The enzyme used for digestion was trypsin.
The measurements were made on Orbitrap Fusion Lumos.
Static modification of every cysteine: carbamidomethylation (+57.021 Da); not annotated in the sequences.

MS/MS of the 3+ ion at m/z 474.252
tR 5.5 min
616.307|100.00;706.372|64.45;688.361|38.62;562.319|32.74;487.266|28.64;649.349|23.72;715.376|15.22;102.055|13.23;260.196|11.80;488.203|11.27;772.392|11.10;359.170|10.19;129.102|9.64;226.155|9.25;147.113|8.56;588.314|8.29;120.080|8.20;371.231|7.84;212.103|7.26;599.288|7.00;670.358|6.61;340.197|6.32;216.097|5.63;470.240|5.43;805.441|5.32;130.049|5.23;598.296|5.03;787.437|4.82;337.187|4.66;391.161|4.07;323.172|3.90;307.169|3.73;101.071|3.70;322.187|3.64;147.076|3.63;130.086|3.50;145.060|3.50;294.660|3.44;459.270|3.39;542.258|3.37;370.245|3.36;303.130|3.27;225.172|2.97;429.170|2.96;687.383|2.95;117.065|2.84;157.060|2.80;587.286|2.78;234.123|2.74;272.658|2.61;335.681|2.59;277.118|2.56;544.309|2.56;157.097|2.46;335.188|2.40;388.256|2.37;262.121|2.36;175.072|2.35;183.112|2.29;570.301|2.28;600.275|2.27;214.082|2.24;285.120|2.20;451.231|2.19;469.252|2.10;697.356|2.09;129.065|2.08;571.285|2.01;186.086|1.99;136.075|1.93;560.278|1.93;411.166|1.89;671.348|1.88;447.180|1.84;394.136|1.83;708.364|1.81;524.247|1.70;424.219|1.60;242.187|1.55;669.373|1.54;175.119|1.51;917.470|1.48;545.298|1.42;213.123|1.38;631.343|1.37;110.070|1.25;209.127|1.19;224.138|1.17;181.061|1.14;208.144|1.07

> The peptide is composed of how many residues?
13 amino acid residues.

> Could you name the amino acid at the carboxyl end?
Lysine (K)

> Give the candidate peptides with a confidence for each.
KPNFEVGSSSQLK - 99%

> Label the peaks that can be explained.
ion	m/z
y1	147.11
y2	260.20
y3	388.26
y5	562.32
y6	649.35
y7	706.37
y8	805.44
y11++	598.30
b2	226.16
b3	340.20
b4	487.27
b5	616.31
b6	715.38
b7	772.39
y1-H2O	129.10
y1-NH3	130.09
y2-H2O	242.19
y3-H2O	370.25
y3-NH3	371.23
y5-H2O	544.31
y5-NH3	545.30
y5-H2O++	272.66
y6-H2O	631.34
y7-H2O	688.36
y8-H2O	787.44
b2-H2O	208.14
b2-NH3	209.13
b3-H2O	322.19
b3-NH3	323.17
b4-H2O	469.25
b4-NH3	470.24
a4	459.27
a5	588.31
a6	687.38
internal GS-CO	117.07
internal GS	145.06
internal SS-CO	147.08
internal SS-H2O	157.06
internal VG	157.10
internal SS	175.07
internal PN	212.10
internal SQ	216.10
internal FE	277.12
internal SSQ-H2O	285.12
internal SSQ	303.13
internal PNF	359.17
internal NFE	391.16
immonium Q	101.07
immonium E	102.06
immonium F	120.08

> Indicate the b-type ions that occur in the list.
b2, b3, b4, b5, b6 and b7.

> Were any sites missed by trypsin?
Zero missed sites.

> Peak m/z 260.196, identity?
The annotation at m/z 260.196 is y2, which stands for the last 2 residues (LK), charge 1+.

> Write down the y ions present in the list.
y1, y2, y3, y5, y6, y7, y8 and y11.